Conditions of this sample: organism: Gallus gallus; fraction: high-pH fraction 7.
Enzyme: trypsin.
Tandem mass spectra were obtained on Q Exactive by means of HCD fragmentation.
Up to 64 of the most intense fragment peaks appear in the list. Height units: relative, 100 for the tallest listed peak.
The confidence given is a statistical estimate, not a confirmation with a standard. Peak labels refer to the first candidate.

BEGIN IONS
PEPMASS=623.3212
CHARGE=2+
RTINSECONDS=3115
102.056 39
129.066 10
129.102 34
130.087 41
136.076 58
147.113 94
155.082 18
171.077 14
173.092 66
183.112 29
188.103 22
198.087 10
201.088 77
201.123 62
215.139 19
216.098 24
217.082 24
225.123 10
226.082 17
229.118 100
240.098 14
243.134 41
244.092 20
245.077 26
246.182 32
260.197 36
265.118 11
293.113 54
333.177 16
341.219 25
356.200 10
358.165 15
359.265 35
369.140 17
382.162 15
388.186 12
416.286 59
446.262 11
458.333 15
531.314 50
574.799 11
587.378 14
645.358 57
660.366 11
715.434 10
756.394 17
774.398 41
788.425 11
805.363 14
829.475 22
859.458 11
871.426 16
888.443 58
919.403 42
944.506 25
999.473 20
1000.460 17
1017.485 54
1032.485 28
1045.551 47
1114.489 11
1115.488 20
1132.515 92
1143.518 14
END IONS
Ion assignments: 147.11 y(1), 246.18 y(2), 359.27 y(3), 458.33 y(4), 587.38 y(5), 715.43 y(6), 829.48 y(7), 944.51 y(8), 1045.55 y(9), 201.09 b(2), 1000.46 b(9), 129.10 y(1)-H2O, 130.09 y(1)-NH3, 173.09 a(2), 102.06 immonium E
First choice: AETDNQEVIVK
Probability correct: 0.99
Calculated mass: 1244.6248 Da
Precursor error: +2.4 ppm
Backbone bonds with an ion: 9 of 10
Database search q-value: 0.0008
Source protein: NADP-retinol dehydrogenase (RDH11, E1BTL3)
Location: 95-105
Measured neutral mass: 1244.628 Da
Further peaks fit a co-eluting peptide: NTLNEDDIGEK, charge 2, m/z 624.29; its peaks: 216.10 b(2), 333.18 y(3), 446.26 y(4), 805.36 y(7), 919.40 y(8), 1032.49 y(9)